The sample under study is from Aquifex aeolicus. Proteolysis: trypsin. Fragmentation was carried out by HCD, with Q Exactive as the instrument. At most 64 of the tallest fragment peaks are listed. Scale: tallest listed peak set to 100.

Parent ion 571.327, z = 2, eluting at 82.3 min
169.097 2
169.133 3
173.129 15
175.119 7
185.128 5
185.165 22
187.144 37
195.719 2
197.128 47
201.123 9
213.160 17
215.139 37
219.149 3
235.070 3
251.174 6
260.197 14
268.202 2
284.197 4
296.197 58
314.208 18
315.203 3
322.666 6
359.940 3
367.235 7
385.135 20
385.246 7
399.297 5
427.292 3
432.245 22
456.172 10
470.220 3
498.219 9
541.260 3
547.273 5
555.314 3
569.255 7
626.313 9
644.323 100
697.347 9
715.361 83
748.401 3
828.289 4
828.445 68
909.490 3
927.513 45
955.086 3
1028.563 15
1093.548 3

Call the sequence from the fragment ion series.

The precursor ion at m/z 571.327 carries charge 2+, so its neutral mass is 1140.639 Da.

y ladder (C-terminus first), start = water + proton (19.018):
y2 260.197: +241.179 = tentatively K + L/I, order unknown
y4 432.245: +172.048 = tentatively D + G, order unknown
y5 547.273: +115.028 = D
y6 644.323: +97.050 = P
y7 715.361: +71.038 = A
y8 828.445: +113.084 = L/I
y9 927.513: +99.068 = V
y10 1028.563: +101.050 = T
Delta mass, final y ion to intact peptide (MH+): 113.08 = L/I

For the b series, read from the N-terminus and start from a proton (1.007):
b2 215.139: +214.132 = tentatively L/I + T, order unknown
b3 314.208: +99.069 = V
b4 427.292: +113.084 = L/I

Together the steps give LTVLAPD(172.048 Da)(241.179 Da), with each open stretch written as its mass. Any L could be I.

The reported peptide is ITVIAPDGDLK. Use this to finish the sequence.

GD accounts for the 172.048 gap (calc. 172.048).
LK accounts for the 241.179 gap (calc. 241.179).
The whole peptide comes to 1140.639 Da, against 1140.639 measured.

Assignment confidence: 99%
Assigned peaks:
y6: 644.323
y7: 715.361
y8: 828.445
b3-H2O: 296.197
b2-H2O: 197.128
y9: 927.513
a2: 187.144
b2: 215.139
y4: 432.245
int VI-CO: 185.165
int PDGD: 385.135
b3: 314.208
int VI: 213.160
y10: 1028.563
int TV-CO: 173.129
y2: 260.197
int TV: 201.123
y6-H2O: 626.313
int PDGDL: 498.219
y7-H2O: 697.347
int TVIA: 385.246
y6²⁺: 322.666
y5: 547.273
a4: 399.297
int IA: 185.128
int VIA: 284.197
b4: 427.292
int AP: 169.097